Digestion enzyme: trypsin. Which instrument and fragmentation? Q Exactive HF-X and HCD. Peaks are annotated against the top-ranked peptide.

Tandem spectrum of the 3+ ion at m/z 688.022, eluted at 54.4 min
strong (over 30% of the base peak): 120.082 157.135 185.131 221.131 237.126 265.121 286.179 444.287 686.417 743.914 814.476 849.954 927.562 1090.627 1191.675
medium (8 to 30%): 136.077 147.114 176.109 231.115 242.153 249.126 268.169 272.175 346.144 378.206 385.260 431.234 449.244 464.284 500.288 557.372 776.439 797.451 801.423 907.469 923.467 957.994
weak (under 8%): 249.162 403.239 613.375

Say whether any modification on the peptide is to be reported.
Modifications to report: none.

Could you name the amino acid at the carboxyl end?
The residue is arginine (R).

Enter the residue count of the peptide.
Residue count: 18.

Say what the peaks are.
120.082 → imm. F
136.077 → imm. Y
221.131 → a2
231.115 → b2-H2O
249.126 → b2
268.169 → TLA-H2O internal
272.175 → y2
286.179 → TLA internal
346.144 → b3-H2O
385.260 → y3
500.288 → y4
613.375 → y5
743.914 → y13^2
776.439 → y6
801.423 → y14^2
849.954 → y15^2
907.469 → y16^2
957.994 → y17^2

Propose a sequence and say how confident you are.
FTDPDGRPTLADYIDIPR
Estimated probability: 0.99
Close rivals: none close

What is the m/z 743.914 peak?
Peak m/z 743.914 -> y13^2: the last 13 residues (GRPTLADYIDIPR), charge 2+.